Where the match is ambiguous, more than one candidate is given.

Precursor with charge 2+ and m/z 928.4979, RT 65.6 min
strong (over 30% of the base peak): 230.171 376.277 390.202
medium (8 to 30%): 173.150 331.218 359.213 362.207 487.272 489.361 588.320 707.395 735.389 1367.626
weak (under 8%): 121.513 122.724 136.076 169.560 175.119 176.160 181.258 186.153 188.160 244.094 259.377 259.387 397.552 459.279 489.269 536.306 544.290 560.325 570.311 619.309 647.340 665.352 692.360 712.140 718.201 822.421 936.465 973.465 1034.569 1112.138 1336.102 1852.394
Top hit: (+229.16)-EQTFSGGTSQDIK(+229.16)
Match probability: 99%
Next best: none in contention
Formula: C74[13C]8H132N18[15N]2O28
Calculated mass: 1854.9729 Da
Precursor mass error: +4.5 ppm
Explained intensity: 63%
Bond coverage: 8 of 12
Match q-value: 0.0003
From protein: Thyroid hormone receptor-associated protein 3 (Thrap3, Q569Z6)
Protein's organism: Mus musculus
Fragment annotation:
230.171	whole tag
331.218	a1
359.213	b1
376.277	y1
459.279	a2
487.272	b2
489.361	y2
560.325	a3
570.311	b3-H2O
588.320	b3
707.395	a4
735.389	b4
822.421	b5
936.465	b7
1034.569	y8
1367.626	b11

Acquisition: The sample was taken from Mus musculus. Mouse model of Parkinson disease expressing A53T alpha-synuclein was compared with the same model carrying a mild mitochondrial protein import clogger (Ant1 mutant). Detergent-insoluble fractions of spinal cord were analysed by TMT proteomics to find co-aggregating mitochondrial proteins. The digesting enzyme was trypsin. Data acquired on Orbitrap Fusion Lumos.